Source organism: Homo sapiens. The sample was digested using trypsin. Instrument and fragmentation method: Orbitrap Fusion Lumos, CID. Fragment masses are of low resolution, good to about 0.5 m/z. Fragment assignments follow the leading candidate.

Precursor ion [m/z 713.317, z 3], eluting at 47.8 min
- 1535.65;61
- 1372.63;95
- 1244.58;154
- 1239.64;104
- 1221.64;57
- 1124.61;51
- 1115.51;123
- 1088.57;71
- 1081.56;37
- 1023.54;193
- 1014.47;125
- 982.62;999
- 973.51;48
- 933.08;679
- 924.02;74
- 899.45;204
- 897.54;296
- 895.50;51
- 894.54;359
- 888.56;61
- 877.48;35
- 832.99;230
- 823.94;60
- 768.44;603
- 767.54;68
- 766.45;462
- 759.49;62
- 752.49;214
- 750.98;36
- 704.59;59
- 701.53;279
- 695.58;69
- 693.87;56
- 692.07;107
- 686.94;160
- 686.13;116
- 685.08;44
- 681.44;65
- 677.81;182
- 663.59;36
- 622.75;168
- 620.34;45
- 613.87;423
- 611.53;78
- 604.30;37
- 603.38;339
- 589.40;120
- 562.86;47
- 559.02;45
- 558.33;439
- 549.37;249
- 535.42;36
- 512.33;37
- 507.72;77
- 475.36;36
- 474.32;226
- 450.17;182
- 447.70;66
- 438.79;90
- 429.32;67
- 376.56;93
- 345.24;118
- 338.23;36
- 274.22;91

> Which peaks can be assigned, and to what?
274.22 [y2] | 345.24 [y3] | 474.32 [y4] | 603.38 [y5] | 766.45 [y6] | 894.54 [y7] | 447.70 [y7++] | 1023.54 [y8] | 512.33 [y8++] | 1124.61 [y9] | 562.86 [y9++] | 1239.64 [y10] | 620.34 [y10++] | 693.87 [y11++] | 429.32 [b2] | 589.40 [b3] | 752.49 [b4] | 899.45 [b5] | 1014.47 [b6] | 1115.51 [b7] | 558.33 [b7++] | 1244.58 [b8] | 622.75 [b8++] | 1372.63 [b9] | 686.94 [b9++] | 1535.65 [b10] | 768.44 [b10++] | 832.99 [b11++] | 897.54 [b12++] | 933.08 [b13++] | 982.62 [b14++] | 877.48 [y7-NH3] | 438.79 [y7-H2O++] | 1221.64 [y10-H2O] | 611.53 [y10-H2O++] | 549.37 [b7-H2O++] | 613.87 [b8-H2O++] | 677.81 [b9-H2O++] | 759.49 [b10-H2O++] | 823.94 [b11-H2O++] | 888.56 [b12-H2O++] | 924.02 [b13-H2O++] | 973.51 [b14-H2O++] | 475.36 [y4 iso1] | 604.30 [y5 iso1] | 767.54 [y6 iso1] | 895.50 [y7 iso1]

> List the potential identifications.
[+229.1629]-AQC[+57.0215]YM[+15.9949]DTEQYEEAVR (99%)

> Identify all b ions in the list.
b2, b3, b4, b5, b6, b7, b8, b9, b10, b11, b12, b13 and b14.

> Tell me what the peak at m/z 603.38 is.
m/z 603.38 = y5; the last 5 residues (EEAVR), charge 1+.